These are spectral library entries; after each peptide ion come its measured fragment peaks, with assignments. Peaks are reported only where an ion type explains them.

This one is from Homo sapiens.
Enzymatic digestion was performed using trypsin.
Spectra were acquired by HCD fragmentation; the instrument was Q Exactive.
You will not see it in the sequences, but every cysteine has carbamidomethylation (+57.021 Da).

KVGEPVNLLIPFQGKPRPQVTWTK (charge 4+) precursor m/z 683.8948
120.081 3 Imm-F
129.102 18 y1-H2O
130.086 3 y1-NH3
147.113 6 y1
159.091 3 Imm-W
169.134 3 int(PV-CO)
197.128 3 int(PV)
201.123 5 int(VT)
217.133 10 int(PF-CO)
245.128 7 int(PF)
248.160 8 y2
311.171 3 int(PVN)
341.218 3 int(NLL)
362.703 7 b7²⁺
373.187 7 int(PFQ)
414.234 6 b4
419.244 12 b8²⁺
424.256 4 int(PVNL)
434.238 3 y3
475.786 3 b9²⁺
511.287 2 b5
535.286 4 y4
537.338 5 int(PVNLL)
556.813 4 y9²⁺
557.310 33 y14³⁺
610.361 4 b6
649.370 11 y11²⁺
704.887 5 y12-NH3²⁺
707.370 3 b7-NH3
713.399 12 y12²⁺
724.397 25 b7
762.409 6 y6
786.934 13 y13²⁺
820.455 3 b8-NH3
826.455 4 y14-H2O²⁺
826.953 8 y14-NH3²⁺
835.460 100 y14²⁺
837.481 34 b8
859.464 3 y7
892.002 15 y15²⁺
922.568 3 a9
933.536 4 b9-NH3
948.546 5 y16²⁺
950.564 35 b9
1063.648 11 b10
1112.621 12 y9
1297.738 4 y11
Match probability: 0.99